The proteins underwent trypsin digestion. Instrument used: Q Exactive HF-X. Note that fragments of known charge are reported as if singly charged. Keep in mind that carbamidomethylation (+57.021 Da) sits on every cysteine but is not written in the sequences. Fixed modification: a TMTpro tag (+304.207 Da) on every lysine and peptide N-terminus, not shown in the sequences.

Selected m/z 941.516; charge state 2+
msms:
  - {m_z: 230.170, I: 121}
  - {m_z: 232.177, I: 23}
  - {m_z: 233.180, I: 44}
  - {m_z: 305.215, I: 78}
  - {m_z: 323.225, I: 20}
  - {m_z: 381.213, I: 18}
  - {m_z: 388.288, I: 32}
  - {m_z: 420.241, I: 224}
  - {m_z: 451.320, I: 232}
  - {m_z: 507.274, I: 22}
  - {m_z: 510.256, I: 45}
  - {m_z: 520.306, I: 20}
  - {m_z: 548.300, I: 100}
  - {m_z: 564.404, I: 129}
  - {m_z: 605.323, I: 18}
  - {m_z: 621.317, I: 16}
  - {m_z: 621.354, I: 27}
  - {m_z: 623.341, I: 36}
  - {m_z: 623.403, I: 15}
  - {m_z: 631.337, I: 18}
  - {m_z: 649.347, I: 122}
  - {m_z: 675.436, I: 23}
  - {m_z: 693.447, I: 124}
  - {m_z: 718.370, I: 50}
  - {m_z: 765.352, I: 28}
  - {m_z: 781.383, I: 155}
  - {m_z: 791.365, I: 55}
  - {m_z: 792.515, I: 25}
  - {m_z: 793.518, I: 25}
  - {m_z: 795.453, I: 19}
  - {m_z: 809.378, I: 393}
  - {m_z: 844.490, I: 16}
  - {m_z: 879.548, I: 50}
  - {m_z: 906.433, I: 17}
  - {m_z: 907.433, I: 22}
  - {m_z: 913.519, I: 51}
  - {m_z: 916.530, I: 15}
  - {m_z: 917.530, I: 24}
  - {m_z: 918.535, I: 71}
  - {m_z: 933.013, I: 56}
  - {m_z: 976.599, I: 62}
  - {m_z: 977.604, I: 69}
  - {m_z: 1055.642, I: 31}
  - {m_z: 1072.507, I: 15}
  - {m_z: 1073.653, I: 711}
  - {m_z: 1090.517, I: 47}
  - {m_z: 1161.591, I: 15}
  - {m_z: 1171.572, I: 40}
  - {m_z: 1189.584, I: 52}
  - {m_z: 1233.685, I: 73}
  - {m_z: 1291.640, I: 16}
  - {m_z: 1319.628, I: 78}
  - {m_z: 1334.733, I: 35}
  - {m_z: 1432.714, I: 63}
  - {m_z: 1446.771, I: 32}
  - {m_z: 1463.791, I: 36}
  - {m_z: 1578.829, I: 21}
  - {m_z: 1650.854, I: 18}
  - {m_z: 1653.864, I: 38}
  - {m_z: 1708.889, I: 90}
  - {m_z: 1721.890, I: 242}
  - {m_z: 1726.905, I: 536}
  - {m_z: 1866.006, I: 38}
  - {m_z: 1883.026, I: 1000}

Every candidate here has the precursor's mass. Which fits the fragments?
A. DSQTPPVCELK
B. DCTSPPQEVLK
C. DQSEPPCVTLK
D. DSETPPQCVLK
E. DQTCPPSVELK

Chosen: E (DQTCPPSVELK). Matched b and y ion counts: 6 for A, 5 for B, 5 for C, 4 for D and 16 for E.

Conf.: near certain
Labelled peaks:
ion	m/z
whole tag	305.22
internal-PPSV	381.21
b1	420.24
y1	451.32
internal-PPSVE	510.26
a2	520.31
b2	548.30
y2	564.40
a3	621.35
internal-PPSVEL	623.34
b3-H2O	631.34
b3	649.35
y3-H2O	675.44
y3	693.45
a4	781.38
b4-H2O	791.37
y4	792.52
y4 M+1	793.52
b4	809.38
y5	879.55
b5	906.43
y6	976.60
y6 M+1	977.60
y7-H2O	1055.64
b7-H2O	1072.51
y7	1073.65
b7	1090.52
a8	1161.59
b8-H2O	1171.57
b8	1189.58
y8	1233.69
y9	1334.73